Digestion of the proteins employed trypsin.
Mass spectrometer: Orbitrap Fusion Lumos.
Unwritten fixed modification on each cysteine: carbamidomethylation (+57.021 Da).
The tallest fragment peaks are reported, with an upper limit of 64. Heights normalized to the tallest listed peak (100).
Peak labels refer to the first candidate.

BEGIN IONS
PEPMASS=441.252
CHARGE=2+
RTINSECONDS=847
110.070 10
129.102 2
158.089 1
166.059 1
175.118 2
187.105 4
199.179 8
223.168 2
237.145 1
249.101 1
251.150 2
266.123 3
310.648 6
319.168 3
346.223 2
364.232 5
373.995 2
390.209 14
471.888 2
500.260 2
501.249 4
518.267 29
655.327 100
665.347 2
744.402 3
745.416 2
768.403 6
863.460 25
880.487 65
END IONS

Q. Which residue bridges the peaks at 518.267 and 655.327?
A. The separation is 137.060, consistent with histidine (H) at residue mass 137.059.

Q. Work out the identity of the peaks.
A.
m/z 175.118: y1
m/z 319.168: y3
m/z 390.209: y4
m/z 518.267: y5
m/z 655.327: y6
m/z 768.403: y7
m/z 364.232: b3
m/z 500.260: y5-H2O
m/z 346.223: b3-H2O
m/z 199.179: a2
m/z 251.150: IH internal
m/z 266.123: HQ internal
m/z 110.070: immonium H

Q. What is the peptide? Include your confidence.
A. LIHQASGR
Estimated confidence: 0.99

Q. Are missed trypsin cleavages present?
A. No, none.

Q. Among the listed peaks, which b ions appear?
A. b3.

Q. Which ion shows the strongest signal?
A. m/z 655.327 = y6; the last 6 residues (HQASGR), charge 1+.